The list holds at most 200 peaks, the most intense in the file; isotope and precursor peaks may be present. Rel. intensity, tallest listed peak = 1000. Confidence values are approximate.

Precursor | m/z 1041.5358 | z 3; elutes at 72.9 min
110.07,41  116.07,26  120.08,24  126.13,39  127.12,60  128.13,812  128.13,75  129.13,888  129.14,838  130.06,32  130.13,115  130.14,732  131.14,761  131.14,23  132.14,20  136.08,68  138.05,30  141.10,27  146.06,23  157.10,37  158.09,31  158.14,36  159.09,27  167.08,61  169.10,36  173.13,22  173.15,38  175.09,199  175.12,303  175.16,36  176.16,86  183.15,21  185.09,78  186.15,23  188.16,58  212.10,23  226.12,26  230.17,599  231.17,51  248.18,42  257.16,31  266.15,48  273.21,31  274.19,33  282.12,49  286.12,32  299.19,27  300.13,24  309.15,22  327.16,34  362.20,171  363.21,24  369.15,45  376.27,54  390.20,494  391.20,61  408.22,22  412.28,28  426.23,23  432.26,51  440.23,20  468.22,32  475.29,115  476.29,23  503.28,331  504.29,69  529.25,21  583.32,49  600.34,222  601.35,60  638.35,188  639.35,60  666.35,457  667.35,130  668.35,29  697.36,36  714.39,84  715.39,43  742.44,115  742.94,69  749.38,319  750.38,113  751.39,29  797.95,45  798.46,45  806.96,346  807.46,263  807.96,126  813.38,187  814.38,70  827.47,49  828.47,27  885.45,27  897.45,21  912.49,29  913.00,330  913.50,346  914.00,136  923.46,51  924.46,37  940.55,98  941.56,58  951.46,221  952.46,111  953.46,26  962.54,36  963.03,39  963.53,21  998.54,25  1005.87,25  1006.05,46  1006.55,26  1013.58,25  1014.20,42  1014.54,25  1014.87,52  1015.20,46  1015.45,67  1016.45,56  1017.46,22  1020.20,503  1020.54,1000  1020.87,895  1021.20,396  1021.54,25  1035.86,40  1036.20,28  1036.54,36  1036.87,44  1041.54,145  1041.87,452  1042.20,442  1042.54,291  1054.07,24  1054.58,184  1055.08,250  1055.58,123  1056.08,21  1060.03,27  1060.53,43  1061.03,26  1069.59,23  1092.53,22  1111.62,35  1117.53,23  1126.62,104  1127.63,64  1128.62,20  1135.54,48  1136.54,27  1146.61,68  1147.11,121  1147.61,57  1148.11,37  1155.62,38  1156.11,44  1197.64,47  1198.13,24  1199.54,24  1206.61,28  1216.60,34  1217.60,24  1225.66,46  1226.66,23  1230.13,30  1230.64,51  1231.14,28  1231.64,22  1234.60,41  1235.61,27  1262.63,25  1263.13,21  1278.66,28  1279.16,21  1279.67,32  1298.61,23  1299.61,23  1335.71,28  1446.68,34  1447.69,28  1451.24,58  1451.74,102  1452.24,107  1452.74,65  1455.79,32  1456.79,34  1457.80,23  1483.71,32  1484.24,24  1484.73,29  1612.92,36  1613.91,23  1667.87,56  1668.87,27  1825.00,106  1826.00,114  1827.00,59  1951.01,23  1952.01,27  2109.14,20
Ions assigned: 126.13 tag reporter; 127.12 tag reporter; 128.13 tag reporter; 128.13 tag reporter; 129.13 tag reporter; 129.14 tag reporter; 130.13 tag reporter; 130.14 tag reporter; 131.14 tag reporter; 131.14 tag reporter; 132.14 tag reporter 13C; 136.08 immonium Y; 141.10 int PA-CO; 157.10 int PS-CO; 158.09 y1-NH3; 159.09 immonium W; 167.08 int PS-H2O; 169.10 int PA; 175.12 y1; 185.09 int PS; 212.10 int NP; 226.12 int PAG; 230.17 cleaved tag; 231.17 cleaved tag 13C; 257.16 y2-NH3; 274.19 y2; 300.13 int W[Oxidation]P; 327.16 int PAGT; 362.20 a1; 363.21 a1 13C; 390.20 b1; 391.20 b1 13C; 426.23 int PAGTV; 432.26 y4; 475.29 a2; 476.29 a2 13C; 503.28 b2; 504.29 b2 13C; 583.32 y6-NH3; 600.34 y6; 601.35 y6 13C; 638.35 a3; 639.35 a3 13C; 666.35 b3; 667.35 b3 13C; 668.35 b3 13C2; 697.36 y7-NH3; 714.39 y7; 715.39 y7 13C; 742.44 y12++; 742.94 y12++ 13C; 749.38 b4-CH4SO; 750.38 b4-CH4SO 13C; 751.39 b4-CH4SO 13C2; 797.95 y13-H2O++; 798.46 y13-H2O++ 13C; 806.96 y13++; 807.46 y13++ 13C; 807.96 y13++ 13C2; 813.38 b4; 814.38 b4 13C; 827.47 y8; 828.47 y8 13C; 885.45 int PDEK[TMT6plex]GE; 913.00 y15++; 913.50 y15++ 13C; 914.00 y15++ 13C2; 940.55 y9; 941.56 y9 13C; 951.46 b5-CH4SO; 952.46 b5-CH4SO 13C; 953.46 b5-CH4SO 13C2; 962.54 y16++; 963.03 y16++ 13C; 963.53 y16++ 13C2; 1006.05 y17++; 1006.55 y17++ 13C; 1015.45 b5; 1016.45 b5 13C; 1017.46 b5 13C2; 1020.20 precursor-CH4SO+++; 1020.54 precursor-CH4SO+++ 13C; 1020.87 precursor-CH4SO+++ 13C2; 1021.20 precursor-CH4SO+++ 13C3; 1035.86 precursor-NH3+++; 1036.20 precursor-NH3+++ 13C; 1036.54 precursor-NH3+++ 13C2; 1036.87 precursor-NH3+++ 13C3; 1041.54 precursor+++; 1041.87 precursor+++ 13C; 1042.20 precursor+++ 13C2; 1042.54 precursor+++ 13C3; 1054.58 y18++; 1055.08 y18++ 13C; 1055.58 y18++ 13C2; 1056.08 y18++ 13C3; 1069.59 y10; 1126.62 y11; 1127.63 y11 13C; 1135.54 b7-CH4SO; 1136.54 b7-CH4SO 13C; 1146.61 y19-H2O++; 1147.11 y19-NH3++; 1147.61 y19-NH3++ 13C; 1148.11 y19-NH3++ 13C2; 1155.62 y19++; 1156.11 y19++ 13C; 1199.54 b7; 1234.60 b8-CH4SO; 1235.61 b8-CH4SO 13C; 1298.61 b8; 1299.61 b8 13C; 1446.68 b10-CH4SO; 1447.69 b10-CH4SO 13C; 1612.92 y13; 1825.00 y15; 1826.00 y15 13C; 1827.00 y15 13C2
Top hit: [TMT6plex]-C[Carbamidomethyl]LYM[Oxidation]W[Oxidation]PSVPDEK[TMT6plex]GELLNPAGTVR
Assignment confidence: very likely, 90%
Chemical formula: C133[13C]8H222N32[15N]2O41S2
Calculated mass: 3121.5982 Da
Precursor mass error: -4.0 ppm
Explained intensity: 86%
Cleavages seen: 19 of 22
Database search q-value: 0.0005
Residues whose order the peaks leave open: P9-D10, P18-A19, G20-T21

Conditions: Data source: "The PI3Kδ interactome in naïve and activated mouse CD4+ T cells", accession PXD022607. organism=Mus musculus. Cleavage enzyme: trypsin. MS2 spectra: HCD, acquired on Q Exactive Plus.